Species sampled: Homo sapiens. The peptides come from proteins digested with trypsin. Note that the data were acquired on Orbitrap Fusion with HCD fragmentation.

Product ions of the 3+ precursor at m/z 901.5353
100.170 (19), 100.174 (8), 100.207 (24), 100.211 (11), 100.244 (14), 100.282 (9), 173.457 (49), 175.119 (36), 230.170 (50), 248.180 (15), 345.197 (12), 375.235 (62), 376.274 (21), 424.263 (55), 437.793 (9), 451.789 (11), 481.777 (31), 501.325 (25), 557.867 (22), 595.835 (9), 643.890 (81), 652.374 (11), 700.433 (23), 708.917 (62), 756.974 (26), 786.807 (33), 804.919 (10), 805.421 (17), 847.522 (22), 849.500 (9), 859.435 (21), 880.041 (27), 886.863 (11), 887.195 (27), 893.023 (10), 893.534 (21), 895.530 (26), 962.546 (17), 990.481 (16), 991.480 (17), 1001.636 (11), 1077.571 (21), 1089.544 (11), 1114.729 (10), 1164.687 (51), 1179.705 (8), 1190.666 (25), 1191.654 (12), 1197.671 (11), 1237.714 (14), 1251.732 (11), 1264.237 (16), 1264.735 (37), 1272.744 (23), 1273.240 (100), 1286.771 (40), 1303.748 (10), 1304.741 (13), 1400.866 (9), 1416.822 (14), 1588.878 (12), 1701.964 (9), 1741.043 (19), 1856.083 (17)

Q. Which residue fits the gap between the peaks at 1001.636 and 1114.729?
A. The gap comes to 113.093. The residue that fits is leucine or isoleucine (L/I), residue mass 113.084.

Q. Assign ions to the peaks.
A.
y1 175.119
intact tag 230.170
b1 345.197
y3 375.235
y5++ 424.263
b4++ 451.789
y6++ 481.777
b5++ 501.325
b6++ 557.867
y8++ 595.835
b8++ 643.890
y9++ 652.374
b9++ 700.433
y10++ 708.917
b10++ 756.974
y17+++ 786.807
y5 847.522
parent-H2O+++ 895.530
y6 962.546
b5 1001.636
y7 1077.571
b6 1114.729
b15++ 1164.687
y17++ 1179.705
y8 1190.666
b17++ 1264.735
b8 1286.771
y9 1303.748
y9 iso1 1304.741
y10 1416.822
y12 1588.878
y13 1701.964
b12 1741.043
b13 1856.083

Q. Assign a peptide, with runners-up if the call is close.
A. (+229.16)-DK(+229.16)TVVLGDLLIDDK(+229.16)DTVR
Confidence: very high, 99%